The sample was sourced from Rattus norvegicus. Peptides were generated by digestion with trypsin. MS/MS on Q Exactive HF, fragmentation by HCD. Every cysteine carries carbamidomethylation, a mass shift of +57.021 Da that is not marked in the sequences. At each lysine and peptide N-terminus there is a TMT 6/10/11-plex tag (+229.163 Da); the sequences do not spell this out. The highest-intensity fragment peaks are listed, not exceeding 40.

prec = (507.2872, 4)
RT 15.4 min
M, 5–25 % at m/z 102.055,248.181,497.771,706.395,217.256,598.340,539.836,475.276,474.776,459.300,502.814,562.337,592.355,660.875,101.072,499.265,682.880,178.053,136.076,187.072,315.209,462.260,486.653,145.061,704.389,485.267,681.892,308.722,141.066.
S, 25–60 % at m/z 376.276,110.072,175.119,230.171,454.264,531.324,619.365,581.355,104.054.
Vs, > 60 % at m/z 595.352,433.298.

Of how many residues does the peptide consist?
Length: 13 residues.

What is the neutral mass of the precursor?
2025.120 Da; that is (m/z − 1.00728) times 4.

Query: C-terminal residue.
Lysine (K)

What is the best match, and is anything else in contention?
KTTQSGQMSGEGK
Certainty: 0.99

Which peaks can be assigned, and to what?
376.276: y1, 433.298: y2, 562.337: y3, 619.365: y4, 706.395: y5, 459.300: b4(2+), 502.814: b5(2+), 531.324: b6(2+), 595.352: b7(2+), 660.875: b8(2+), 704.389: b9(2+), 145.061: internal SG, 187.072: internal GE, 101.072: imm(Q), 102.055: imm(E), 104.054: imm(M), 230.171: whole tag

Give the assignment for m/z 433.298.
m/z 433.298 corresponds to y2, i.e. the last 2 residues (GK), charge 1+.

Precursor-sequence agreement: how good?
m/z (calc) = 507.2856; error = +3.1 ppm.

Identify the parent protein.
Cleavage and polyadenylation specificity factor subunit 6 (Cpsf6, A6IGS9), residues 173 to 185.